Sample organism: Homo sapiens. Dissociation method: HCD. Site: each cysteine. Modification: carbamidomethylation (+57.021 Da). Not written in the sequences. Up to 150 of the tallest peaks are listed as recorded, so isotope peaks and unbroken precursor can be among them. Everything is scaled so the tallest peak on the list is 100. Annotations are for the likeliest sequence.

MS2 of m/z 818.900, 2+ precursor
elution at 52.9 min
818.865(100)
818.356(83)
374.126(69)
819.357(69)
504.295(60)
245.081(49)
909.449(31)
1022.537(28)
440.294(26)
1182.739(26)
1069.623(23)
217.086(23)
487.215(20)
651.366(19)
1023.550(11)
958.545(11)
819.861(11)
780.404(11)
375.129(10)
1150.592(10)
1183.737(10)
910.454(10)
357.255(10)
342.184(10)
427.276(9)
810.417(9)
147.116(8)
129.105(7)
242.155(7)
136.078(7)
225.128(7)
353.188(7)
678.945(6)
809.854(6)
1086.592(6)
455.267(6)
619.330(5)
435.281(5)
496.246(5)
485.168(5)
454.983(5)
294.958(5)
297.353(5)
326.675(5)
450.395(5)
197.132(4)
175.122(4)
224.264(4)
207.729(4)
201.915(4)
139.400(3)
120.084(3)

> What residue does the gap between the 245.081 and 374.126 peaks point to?
Here the gap is 129.045, a match for glutamate (E) with its residue mass of 129.043.

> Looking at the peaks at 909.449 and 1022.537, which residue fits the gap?
Subtraction gives 113.088, which matches the residue mass of leucine or isoleucine (L/I) (113.084).

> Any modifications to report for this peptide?
Yes, oxidation on M11.

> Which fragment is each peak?
120.084  imm(F)
129.105  y1-H2O
147.116  y1
217.086  a2
242.155  internal-LQ
245.081  b2
374.126  b3
375.129  b3 13C
440.294  y4-CH4SO
487.215  b4
504.295  y4
651.366  y5
780.404  y6
909.449  y7
910.454  y7 13C
958.545  y8-CH4SO
1022.537  y8
1023.550  y8 13C
1150.592  y9

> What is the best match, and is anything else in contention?
DEELQLEEFPM[Oxidation]LK [0.99]

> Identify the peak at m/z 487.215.
mz=487.215; ion=b4; description=the first 4 residues (DEEL), charge 1+